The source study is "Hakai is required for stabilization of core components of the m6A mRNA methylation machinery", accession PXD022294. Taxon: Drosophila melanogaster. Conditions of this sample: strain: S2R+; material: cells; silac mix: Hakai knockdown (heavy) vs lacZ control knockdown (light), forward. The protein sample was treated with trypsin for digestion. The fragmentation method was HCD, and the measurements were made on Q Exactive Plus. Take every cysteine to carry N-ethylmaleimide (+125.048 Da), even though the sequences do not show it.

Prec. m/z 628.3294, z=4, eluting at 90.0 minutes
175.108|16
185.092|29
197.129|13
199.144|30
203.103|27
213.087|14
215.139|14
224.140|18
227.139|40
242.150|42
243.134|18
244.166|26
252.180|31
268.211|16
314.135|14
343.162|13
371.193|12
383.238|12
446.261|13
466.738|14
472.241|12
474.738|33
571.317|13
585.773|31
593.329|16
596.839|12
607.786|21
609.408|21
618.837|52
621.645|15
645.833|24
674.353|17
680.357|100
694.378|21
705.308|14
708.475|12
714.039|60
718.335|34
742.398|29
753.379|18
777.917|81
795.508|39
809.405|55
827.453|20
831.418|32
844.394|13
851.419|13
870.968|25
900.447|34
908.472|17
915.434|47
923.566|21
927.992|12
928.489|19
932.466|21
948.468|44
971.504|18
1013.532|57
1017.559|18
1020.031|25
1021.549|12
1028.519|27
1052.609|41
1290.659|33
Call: AGLETPSNSVAGK[+8.0142]PGDIVDTFGHPK[+8.0142]
Probability correct: 0.99
Modifications: a heavy SILAC label on K13 and a heavy SILAC label on K25; Formula: C97[13C]12H172N26[15N]4O37; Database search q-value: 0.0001; Precursor neutral mass: 2509.288 Da; Order not fixed by the main ion series: A1-L3, G12-K13, P14-D16, G22-H23, P24-K25
Labelled peaks: 252.180 is y2 | 446.261 is y4 | 593.329 is y5 | 694.378 is y6 | 809.405 is y7 | 908.472 is y8 | 1021.549 is y9 | 1290.659 is y12 | 645.833 is y12++ | 742.398 is y14++ | 777.917 is y15++ | 827.453 is y16++ | 870.968 is y17++ | 927.992 is y18++ | 971.504 is y19++ | 1020.031 is y20++ | 680.357 is y20+++ | 714.039 is y21+++ | 242.150 is b3 | 371.193 is b4 | 472.241 is b5 | 224.140 is b3-H2O | 900.447 is b19-NH3++ | 185.092 is internal PS | 215.139 is internal LE-CO | 243.134 is internal LE | 928.489 is y18++ isotope